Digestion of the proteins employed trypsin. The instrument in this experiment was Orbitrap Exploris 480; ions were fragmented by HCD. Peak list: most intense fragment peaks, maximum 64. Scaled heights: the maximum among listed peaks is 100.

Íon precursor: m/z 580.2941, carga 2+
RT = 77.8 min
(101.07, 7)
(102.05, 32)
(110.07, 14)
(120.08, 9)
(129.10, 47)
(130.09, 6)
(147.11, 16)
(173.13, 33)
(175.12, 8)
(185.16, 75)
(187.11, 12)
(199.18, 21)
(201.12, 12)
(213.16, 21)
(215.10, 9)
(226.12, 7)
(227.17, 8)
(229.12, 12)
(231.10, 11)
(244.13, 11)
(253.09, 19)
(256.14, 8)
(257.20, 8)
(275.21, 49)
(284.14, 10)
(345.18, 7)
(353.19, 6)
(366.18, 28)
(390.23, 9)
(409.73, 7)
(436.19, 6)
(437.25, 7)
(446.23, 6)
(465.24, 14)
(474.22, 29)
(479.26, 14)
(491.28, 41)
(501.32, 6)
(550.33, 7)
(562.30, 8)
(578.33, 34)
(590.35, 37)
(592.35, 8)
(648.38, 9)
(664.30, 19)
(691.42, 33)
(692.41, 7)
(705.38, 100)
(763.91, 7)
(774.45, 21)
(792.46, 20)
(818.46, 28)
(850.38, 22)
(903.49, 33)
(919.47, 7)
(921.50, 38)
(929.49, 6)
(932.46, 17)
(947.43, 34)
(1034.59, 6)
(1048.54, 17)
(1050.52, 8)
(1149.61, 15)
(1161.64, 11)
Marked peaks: 147.11 y_1 +K, 436.19 y_3 +C(+57.02)E, 664.30 y_5 +EV, 850.38 y_6 +W, 947.43 y_7 +P, 474.22 y_7(2+), 213.16 b_2 +IV, 129.10 y_1-H2O, 130.09 y_1-NH3, 185.16 a_2, 102.05 imm(E)
Peptide: IVPWEVC(+57.02)EK (high)
Formula: C53H82N12O15S
Theoretical neutral mass: 1158.5743 Da
Error: -0.6 ppm
Bond coverage: 5 of 8
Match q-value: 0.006
Protein match: 5'-nucleotidase SurE (surE, Q1MHM1)
Residues: 135-143
Measured neutral mass: 1158.574 Da
Order not shown by the fragments: I1-V2, E5-V6, C7-E8
Probable co-eluting peptide: VIDHLLTEIDVTDKK/3 at m/z 580.32, with 275.21 y_2, 390.23 y_3, 465.24 b_4, 491.28 y_4, 578.33 b_5, 590.35 y_5, 705.38 y_6, 792.46 b_7, 818.46 y_7, 921.50 b_8, 1034.59 b_9, 1149.61 b_10, 1161.64 y_10